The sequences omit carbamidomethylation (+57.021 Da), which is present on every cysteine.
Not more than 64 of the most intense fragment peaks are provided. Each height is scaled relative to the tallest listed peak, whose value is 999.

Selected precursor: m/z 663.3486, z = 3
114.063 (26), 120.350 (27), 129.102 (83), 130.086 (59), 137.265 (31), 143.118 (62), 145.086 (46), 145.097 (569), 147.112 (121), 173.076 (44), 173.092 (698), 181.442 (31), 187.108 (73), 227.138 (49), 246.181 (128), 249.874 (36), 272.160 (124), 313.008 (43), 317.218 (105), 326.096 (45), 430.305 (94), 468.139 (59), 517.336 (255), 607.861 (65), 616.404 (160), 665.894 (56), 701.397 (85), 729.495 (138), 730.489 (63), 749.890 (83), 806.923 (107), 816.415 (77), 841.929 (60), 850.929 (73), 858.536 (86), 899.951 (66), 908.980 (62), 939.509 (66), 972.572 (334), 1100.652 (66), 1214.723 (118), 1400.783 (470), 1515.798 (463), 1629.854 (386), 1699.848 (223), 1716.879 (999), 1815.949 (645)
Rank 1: TAVSNN[Deamidated]ADNKNELVSLAVK (prob. 55%); else TAVSN[Deamidated]NADNKNELVSLAVK (prob. 35%)
Positional isomers that this scan does not fully resolve.
Protein match: Small ribosomal subunit protein bS20 (rpsT, Q99TR3) | Protein's organism: Staphylococcus aureus
Interpreted peaks, taking the likeliest candidate: y16 1716.879; b2 173.092; y17 1815.949; a2 145.097; y13 1400.783; y14 1515.798; y15 1629.854; y9 972.572; y5 517.336; y16-NH3 1699.848; y6 616.404; y7 729.495; y2 246.181; b3 272.160; y1 147.112; y11 1214.723; y15-NH3^2 806.923; y3 317.218; y4 430.305; y8 858.536; y14-NH3^2 749.890; y1-H2O 129.102; internal VS 187.108; y17-NH3^2 899.951; y10 1100.652; y11^2 607.861; y1-NH3 130.086

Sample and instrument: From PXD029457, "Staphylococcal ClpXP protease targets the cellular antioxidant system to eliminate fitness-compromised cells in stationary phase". Source organism: Staphylococcus aureus. 100 µg protein reduced (DTT), alkylated (iodoacetamide), trypsin digested, C18 cleaned; 500 ng on 50 cm PepMap C18 nanoLC, 155 min gradient; Orbitrap Fusion Lumos DDA, HCD, MS1 120k, MS2 30k. Peptides were produced with trypsin as the protease. Spectra from Orbitrap Fusion Lumos.